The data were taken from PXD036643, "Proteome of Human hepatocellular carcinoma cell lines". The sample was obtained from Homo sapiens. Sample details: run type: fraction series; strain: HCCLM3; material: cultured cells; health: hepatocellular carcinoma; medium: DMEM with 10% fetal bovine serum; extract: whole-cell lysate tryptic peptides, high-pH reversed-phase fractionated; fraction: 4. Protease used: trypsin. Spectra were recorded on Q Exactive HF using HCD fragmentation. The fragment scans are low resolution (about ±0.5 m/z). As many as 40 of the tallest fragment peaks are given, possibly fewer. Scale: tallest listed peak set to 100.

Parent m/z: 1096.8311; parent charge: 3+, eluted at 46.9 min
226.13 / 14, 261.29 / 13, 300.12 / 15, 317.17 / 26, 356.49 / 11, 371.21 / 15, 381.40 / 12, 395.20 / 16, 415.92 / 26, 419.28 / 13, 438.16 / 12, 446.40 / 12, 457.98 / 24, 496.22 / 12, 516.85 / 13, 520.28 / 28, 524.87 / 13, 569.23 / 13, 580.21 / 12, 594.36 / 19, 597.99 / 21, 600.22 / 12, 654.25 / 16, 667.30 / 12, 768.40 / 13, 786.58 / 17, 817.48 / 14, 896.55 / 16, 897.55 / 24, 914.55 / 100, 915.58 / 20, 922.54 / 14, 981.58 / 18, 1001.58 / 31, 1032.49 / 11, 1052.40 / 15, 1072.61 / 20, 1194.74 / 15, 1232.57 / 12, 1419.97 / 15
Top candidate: C[Carbamidomethyl]SSVTSVSLSSPSDASAASSSTC[Carbamidomethyl]ASPPSLTSANK
Probability: 0.90
Theoretical neutral mass: 3287.4769 Da | Share of listed intensity explained: 48% | Bond coverage: 9 of 33 | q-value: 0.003 | Protein's organism: Homo sapiens | Measured neutral mass: 3287.471 Da | Order not shown by the fragments: C1-S21, P27-L29, S31-A32, N33-K34
Annotated peaks: 261.29 [y2], 317.17 [b3-18], 419.28 [y4], 457.98 [y9^2], 520.28 [y5], 667.30 [y13^2], 817.48 [y8], 896.55 [y9-18], 897.55 [y9-17], 914.55 [y9], 915.58 [y9 iso1], 1001.58 [y10], 1072.61 [y11], 1232.57 [y12]